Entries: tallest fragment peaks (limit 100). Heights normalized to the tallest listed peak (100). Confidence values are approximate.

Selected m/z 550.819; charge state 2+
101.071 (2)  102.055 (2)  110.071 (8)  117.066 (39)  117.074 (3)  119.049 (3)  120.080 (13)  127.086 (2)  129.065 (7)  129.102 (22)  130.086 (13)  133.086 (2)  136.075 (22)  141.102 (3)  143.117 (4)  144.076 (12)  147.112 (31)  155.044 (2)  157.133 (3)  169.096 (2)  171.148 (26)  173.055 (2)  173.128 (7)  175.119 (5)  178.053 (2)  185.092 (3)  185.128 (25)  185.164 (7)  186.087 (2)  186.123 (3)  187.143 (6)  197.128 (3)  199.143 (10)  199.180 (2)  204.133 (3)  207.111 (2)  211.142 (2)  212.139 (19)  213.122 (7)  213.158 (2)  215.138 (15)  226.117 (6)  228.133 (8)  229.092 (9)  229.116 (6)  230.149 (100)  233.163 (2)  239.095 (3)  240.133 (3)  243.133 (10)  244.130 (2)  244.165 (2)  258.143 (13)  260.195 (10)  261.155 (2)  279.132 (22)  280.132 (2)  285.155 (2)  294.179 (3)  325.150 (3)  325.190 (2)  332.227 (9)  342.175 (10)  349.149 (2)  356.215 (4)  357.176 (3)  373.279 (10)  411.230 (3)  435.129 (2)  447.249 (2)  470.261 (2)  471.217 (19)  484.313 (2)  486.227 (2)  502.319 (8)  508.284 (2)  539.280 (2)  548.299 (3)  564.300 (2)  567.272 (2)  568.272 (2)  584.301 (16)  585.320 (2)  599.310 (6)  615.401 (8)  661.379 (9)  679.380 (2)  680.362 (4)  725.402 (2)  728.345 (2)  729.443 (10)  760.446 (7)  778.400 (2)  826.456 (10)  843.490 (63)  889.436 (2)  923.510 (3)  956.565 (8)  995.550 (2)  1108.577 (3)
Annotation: {"a2": 230.15, "y7": 843.49, "a1": 117.07, "y1": 147.11, "y1-H2O": 129.10, "internal NNLE": 471.22, "internal LE-CO": 215.14, "b2": 258.14, "y1-NH3": 130.09, "y2": 260.20, "internal LE": 243.13, "y7-NH3": 826.46, "y6": 729.44, "internal LNN": 342.18, "y3": 373.28, "internal NN": 229.09, "y4": 502.32, "internal LN": 228.13, "y8": 956.57, "y5": 615.40, "b5": 599.31, "y6-H2O^2": 356.22, "b2-H2O": 240.13, "internal NLE": 357.18, "imm. E": 102.06, "b4": 486.23, "y4-H2O": 484.31, "b6": 728.35}
Proposed peptide: [Carbamidomethyl]-SLNNLELIK
Match confidence: 0.80
Alternatives: something unlisted (prob. 0.20)

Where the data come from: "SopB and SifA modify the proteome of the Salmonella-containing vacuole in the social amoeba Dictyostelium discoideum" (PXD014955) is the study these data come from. The study's record names Dictyostelium discoideum and Salmonella enterica subsp. enterica serovar Typhimurium str. 14028S. Digestion of the proteins employed trypsin. The spectra come from Q Exactive, and fragmentation was by HCD.